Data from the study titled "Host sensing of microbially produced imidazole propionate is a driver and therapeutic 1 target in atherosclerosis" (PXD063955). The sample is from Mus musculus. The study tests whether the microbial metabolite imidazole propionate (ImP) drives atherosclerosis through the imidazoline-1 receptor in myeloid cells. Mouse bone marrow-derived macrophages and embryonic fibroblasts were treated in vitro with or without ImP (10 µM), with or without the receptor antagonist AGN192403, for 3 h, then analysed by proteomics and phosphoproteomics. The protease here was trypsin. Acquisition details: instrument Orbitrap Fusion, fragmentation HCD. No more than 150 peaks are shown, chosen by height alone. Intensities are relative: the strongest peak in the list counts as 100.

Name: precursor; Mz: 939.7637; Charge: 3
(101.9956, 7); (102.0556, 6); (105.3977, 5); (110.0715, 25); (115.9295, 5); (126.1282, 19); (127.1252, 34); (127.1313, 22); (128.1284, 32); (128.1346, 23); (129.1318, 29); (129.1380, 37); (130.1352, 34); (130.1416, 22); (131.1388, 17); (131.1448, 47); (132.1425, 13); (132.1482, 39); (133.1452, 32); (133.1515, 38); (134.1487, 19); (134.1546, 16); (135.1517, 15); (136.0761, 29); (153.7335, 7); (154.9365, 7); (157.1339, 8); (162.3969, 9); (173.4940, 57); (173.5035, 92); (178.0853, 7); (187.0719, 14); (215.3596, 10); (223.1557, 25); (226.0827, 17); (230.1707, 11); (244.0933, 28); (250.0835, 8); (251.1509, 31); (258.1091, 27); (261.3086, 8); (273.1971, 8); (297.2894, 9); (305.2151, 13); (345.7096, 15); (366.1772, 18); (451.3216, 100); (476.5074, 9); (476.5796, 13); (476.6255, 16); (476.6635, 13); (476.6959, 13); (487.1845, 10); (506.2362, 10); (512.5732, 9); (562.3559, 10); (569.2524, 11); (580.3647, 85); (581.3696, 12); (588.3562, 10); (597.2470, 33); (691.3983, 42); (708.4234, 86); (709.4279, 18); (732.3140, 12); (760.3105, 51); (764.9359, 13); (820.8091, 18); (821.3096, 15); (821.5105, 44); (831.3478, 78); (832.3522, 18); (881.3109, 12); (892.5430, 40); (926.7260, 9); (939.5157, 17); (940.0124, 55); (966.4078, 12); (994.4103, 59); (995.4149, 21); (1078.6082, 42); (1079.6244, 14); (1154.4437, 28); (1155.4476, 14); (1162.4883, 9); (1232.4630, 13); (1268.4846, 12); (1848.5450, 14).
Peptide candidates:
  HIDC[Carbamidomethyl]AYAYC[Carbamidomethyl]NENEVGEAIQEK[TMTpro] (high)
Modified residues: carbamidomethylation on C4, carbamidomethylation on C9 and a TMTpro tag on K21 | Formula: C113[13C]7H182N30[15N]2O42S2 | Calculated monoisotopic mass: 2816.2706 Da | Explained intensity: 75% | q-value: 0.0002 | Protein: Aldose reductase-related protein 2 (Akr1b8, P45377) | Precursor neutral mass: 2816.269 Da | Order not fixed by the main ion series: H1-I2, C4-A5, E11-E13, G15-E16
Labelled peaks: immonium E 102.06, immonium H 110.07, reporter ion 126.13, reporter ion 127.13, reporter ion 127.13, reporter ion 128.13, reporter ion 128.13, reporter ion 129.13, reporter ion 129.14, reporter ion 130.14, reporter ion 130.14, reporter ion 131.14, reporter ion 131.14, reporter ion 132.14, reporter ion 132.15, reporter ion 133.15, reporter ion 133.15, reporter ion 134.15, reporter ion 134.15, reporter ion 135.15, immonium Y 136.08, int. GE 187.07, a2 223.16, int. NE-H2O 226.08, int. NE 244.09, b2 251.15, int. QE 258.11, cleaved tag 305.22, y3-H2O++ 345.71, b3 366.18, y1 451.32, y2-H2O 562.36, a5 569.25, y2 580.36, y2 isotope 581.37, b5 597.25, y3-NH3 691.40, y3 708.42, y3 isotope 709.43, a6 732.31, b6 760.31, b13++ 820.81, b13++ isotope 821.31, y4 821.51, b7 831.35, b7 isotope 832.35, y5 892.54, b8 994.41, b8 isotope 995.41, y7 1078.61, b9 1154.44, b9 isotope 1155.45, b10 1268.48